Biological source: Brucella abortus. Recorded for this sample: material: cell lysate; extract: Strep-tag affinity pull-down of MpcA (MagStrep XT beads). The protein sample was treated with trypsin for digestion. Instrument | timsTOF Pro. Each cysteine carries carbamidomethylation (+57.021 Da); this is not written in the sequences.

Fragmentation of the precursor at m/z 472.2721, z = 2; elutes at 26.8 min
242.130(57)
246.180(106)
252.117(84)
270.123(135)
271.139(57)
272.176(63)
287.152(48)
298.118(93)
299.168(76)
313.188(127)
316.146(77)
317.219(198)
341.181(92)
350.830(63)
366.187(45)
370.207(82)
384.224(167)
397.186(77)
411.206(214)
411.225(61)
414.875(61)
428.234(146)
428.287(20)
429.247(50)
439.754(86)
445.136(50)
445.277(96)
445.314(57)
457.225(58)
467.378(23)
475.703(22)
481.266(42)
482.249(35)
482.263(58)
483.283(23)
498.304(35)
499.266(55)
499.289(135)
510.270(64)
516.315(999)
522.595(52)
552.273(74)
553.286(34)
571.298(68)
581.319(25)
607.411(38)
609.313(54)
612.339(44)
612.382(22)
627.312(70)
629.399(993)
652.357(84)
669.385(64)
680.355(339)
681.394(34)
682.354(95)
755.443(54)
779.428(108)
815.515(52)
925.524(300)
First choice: QWLAQAVK (99%)
Molecular formula: C44H70N12O11; Matched intensity: 60%; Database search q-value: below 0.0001; Source protein: HemY N-terminal domain-containing protein (BruAb1_1861, Q57B11); Residues: 384-391; Measured neutral mass: 942.530 Da
Marked peaks:
242.130(57) [?]
246.180(106) [y(2)+]
252.117(84) [?]
270.123(135) [?]
271.139(57) [int(AQA)]
272.176(63) [?]
287.152(48) [a(2)+]
298.118(93) [b(2)-NH3+]
299.168(76) [?]
313.188(127) [int(LAQ)]
316.146(77) [?]
317.219(198) [y(3)+]
341.181(92) [?]
350.830(63) [?]
366.187(45) [?]
370.207(82) [int(AQAV)]
384.224(167) [int(LAQA)]
397.186(77) [?]
411.206(214) [b(3)-NH3+]
411.225(61) [?]
414.875(61) [?]
428.234(146) [b(3)+]
428.287(20) [?]
429.247(50) [?]
439.754(86) [?]
445.136(50) [?]
445.277(96) [y(4)+]
445.314(57) [?]
457.225(58) [?]
467.378(23) [?]
475.703(22) [?]
481.266(42) [?]
482.249(35) [?]
482.263(58) [?]
483.283(23) [?]
498.304(35) [?]
499.266(55) [b(4)+]
499.289(135) [y(5)-NH3+]
510.270(64) [?]
516.315(999) [y(5)+]
522.595(52) [?]
552.273(74) [?]
553.286(34) [?]
571.298(68) [?]
581.319(25) [?]
607.411(38) [?]
609.313(54) [b(5)-H2O+]
612.339(44) [?]
612.382(22) [?]
627.312(70) [?]
629.399(993) [y(6)+]
652.357(84) [?]
669.385(64) [?]
680.355(339) [b(6)-H2O+]
681.394(34) [?]
682.354(95) [?]
755.443(54) [?]
779.428(108) [b(7)-H2O+]
815.515(52) [?]
925.524(300) [?]